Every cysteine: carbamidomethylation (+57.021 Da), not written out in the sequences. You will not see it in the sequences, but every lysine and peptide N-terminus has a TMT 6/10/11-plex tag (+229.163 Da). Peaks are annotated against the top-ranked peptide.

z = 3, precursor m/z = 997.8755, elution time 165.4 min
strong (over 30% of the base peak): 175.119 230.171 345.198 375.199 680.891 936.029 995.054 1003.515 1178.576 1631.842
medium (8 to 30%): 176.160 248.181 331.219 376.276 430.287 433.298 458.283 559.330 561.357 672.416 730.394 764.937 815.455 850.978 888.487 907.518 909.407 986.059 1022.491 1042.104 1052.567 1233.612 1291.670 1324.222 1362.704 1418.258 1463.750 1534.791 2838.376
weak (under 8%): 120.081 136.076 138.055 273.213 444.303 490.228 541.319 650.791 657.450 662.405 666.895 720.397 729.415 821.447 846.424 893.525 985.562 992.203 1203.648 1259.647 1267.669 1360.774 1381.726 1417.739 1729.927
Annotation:
y1	175.119
y3	375.199
y4	490.228
y8	909.407
y9	1022.491
y11	1178.576
y12	1291.670
y13	1362.704
y14	1463.750
y15	1534.791
y16	1631.842
y17²⁺	995.054
y18²⁺	1052.567
y22²⁺	1267.669
y23²⁺	1324.222
b1	345.198
b2	458.283
b3	559.330
b4	672.416
b6	888.487
b7	1003.515
b8	1360.774
b8²⁺	680.891
b9²⁺	729.415
b10²⁺	764.937
b11²⁺	815.455
b12²⁺	850.978
b13²⁺	907.518
b14²⁺	936.029
b15²⁺	985.562
b16²⁺	1042.104
b3-H2O	541.319
a2	430.287
precursor-NH3³⁺	992.203
F immonium	120.081
whole tag	230.171
b15²⁺ isotope	986.059
Sequence: DITLTN(+0.98)DKPATAIGVIGNFTDAER [high, 98%]
Modifications: deamidation on N6 | Elemental formula: C125[13C]8H217N31[15N]2O44 | Calculated monoisotopic mass: 2990.5966 Da | Explained intensity: 77% | Bonds covered: 18 of 23 | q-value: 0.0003 | Species: Homo sapiens | Observed mass: 2990.605 Da

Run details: The sample was prepared from Homo sapiens. Conditions of this sample: material: lung tissue; clinical group: never-smoker lung adenocarcinoma without EGFR or ALK alteration; extract: tryptic peptides, high-pH reversed-phase fraction, global proteome; fraction: 16. The enzyme used for digestion was trypsin. The instrument in this experiment was Q Exactive; ions were fragmented by HCD.